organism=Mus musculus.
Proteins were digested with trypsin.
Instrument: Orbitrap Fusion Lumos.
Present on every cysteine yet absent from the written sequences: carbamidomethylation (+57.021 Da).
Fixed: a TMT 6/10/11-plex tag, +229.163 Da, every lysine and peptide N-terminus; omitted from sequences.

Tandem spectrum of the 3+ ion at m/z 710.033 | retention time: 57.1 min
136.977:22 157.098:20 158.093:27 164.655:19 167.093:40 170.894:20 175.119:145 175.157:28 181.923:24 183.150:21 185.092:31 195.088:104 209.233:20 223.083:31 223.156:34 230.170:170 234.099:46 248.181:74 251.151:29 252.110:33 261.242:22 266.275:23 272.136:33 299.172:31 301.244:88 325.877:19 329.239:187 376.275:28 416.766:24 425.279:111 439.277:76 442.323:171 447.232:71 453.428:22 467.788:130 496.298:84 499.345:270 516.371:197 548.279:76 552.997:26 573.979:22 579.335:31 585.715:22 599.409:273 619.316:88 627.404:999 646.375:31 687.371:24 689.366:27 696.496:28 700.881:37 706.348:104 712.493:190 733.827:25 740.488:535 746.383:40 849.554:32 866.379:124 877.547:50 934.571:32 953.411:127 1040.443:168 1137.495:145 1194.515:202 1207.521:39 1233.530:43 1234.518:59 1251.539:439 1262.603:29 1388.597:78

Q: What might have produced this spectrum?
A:
1. VLGQLHGGPSSCSATGTNR	99%

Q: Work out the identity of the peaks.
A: 175.119: y1, 447.232: y4, 548.279: y5, 619.316: y6, 706.348: y7, 866.379: y8, 953.411: y9, 1040.443: y10, 1137.495: y11, 1194.515: y12, 1251.539: y13, 1388.597: y14, 329.239: b1, 442.323: b2, 499.345: b3, 627.404: b4, 740.488: b5, 877.547: b6, 439.277: b6²⁺, 934.571: b7, 467.788: b7²⁺, 496.298: b8²⁺, 158.093: y1-NH3, 272.136: y2-NH3, 1233.530: y13-H2O, 1234.518: y13-NH3, 579.335: b10-H2O²⁺, 746.383: b13-H2O²⁺, 301.244: a1, 599.409: a4, 712.493: a5, 849.554: a6, 157.098: int PS-CO, 167.093: int HG-CO, 185.092: int PS, 195.088: int HG, 223.156: int LH-CO, 251.151: int LH, 252.110: int HGG, 299.172: int LGQ, 230.170: cleaved tag

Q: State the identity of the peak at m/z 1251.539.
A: That peak, m/z 1251.539, is y13: the last 13 residues (GGPSSCSATGTNR), charge 1+.

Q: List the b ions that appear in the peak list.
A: b1, b2, b3, b4, b5, b6, b7 and b8.

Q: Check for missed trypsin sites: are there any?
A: Missed sites: 0.